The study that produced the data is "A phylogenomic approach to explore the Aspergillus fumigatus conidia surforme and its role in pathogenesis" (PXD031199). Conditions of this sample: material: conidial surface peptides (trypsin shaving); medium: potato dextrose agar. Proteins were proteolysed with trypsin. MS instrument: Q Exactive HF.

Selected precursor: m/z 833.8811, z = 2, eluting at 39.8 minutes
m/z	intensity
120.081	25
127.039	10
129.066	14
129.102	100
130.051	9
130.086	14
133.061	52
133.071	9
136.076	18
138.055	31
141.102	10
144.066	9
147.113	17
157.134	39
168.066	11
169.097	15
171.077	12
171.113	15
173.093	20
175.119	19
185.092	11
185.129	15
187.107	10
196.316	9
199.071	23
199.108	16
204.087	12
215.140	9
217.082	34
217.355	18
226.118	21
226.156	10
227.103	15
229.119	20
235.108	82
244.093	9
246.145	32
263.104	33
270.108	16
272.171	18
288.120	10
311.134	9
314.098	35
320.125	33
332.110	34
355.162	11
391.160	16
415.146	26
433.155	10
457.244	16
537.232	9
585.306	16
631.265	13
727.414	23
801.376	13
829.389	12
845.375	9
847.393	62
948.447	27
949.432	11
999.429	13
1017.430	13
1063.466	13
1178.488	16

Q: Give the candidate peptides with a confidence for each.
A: DFGAKGDGVTDDTAAIN
Certainty: 99%

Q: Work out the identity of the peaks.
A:
  120.081 immonium F
  133.061 y(1)
  229.119 y(2)-NH3
  235.108 a(2)
  246.145 y(2)
  263.104 b(2)
  270.108 internal DTA-H2O
  288.120 internal DTA
  314.098 internal TDD-H2O
  320.125 b(3)
  332.110 internal TDD
  391.160 b(4)
  433.155 internal TDDT
  631.265 b(13)-H2O^2+
  829.389 b(9)-H2O
  847.393 b(9)
  948.447 b(10)
  1063.466 b(11)
  1178.488 b(12)

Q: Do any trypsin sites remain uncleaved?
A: Number missed: 1, directly after K5.

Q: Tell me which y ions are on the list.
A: y1 and y2.

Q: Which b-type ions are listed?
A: b2, b3, b4, b9, b10, b11 and b12.